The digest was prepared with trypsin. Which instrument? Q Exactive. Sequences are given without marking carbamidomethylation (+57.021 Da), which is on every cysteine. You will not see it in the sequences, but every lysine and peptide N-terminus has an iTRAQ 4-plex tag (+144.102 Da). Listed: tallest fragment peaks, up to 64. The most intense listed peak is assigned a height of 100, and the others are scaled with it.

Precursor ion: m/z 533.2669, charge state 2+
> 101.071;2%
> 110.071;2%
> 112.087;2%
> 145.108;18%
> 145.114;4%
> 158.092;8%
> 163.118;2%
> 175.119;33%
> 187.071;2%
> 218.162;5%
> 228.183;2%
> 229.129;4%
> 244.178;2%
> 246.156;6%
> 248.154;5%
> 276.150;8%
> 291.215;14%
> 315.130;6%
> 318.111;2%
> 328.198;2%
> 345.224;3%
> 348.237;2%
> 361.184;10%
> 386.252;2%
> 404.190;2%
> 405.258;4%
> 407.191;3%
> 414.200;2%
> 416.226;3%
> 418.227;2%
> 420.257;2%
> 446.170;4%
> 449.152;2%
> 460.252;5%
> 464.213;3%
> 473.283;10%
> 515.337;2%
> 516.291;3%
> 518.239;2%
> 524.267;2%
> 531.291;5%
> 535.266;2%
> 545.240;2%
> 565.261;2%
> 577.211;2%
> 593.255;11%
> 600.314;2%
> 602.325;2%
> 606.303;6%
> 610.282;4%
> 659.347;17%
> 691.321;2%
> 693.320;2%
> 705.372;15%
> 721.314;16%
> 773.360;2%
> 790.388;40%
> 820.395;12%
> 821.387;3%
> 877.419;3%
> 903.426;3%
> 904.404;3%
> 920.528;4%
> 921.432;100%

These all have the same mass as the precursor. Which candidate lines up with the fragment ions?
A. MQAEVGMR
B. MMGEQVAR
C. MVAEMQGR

MMGEQVAR, option B. Looking at matched b and y ions, we get 3 for A, 12 for B and 4 for C.

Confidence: high
What each peak is: 175.119: y1 | 246.156: y2 | 345.224: y3 | 473.283: y4 | 602.325: y5 | 659.347: y6 | 790.388: y7 | 276.150: b1 | 407.191: b2 | 464.213: b3 | 593.255: b4 | 721.314: b5 | 158.092: y1-NH3 | 229.129: y2-NH3 | 328.198: y3-NH3 | 773.360: y7-NH3 | 248.154: a1 | 565.261: a4 | 693.320: a5 | 524.267: p-H2O++ | 187.071: int(GE) | 315.130: int(GEQ) | 318.111: int(MGE) | 414.200: int(GEQV) | 446.170: int(MGEQ) | 101.071: imm. Q | 112.087: imm. R-NH3 | 145.108: intact tag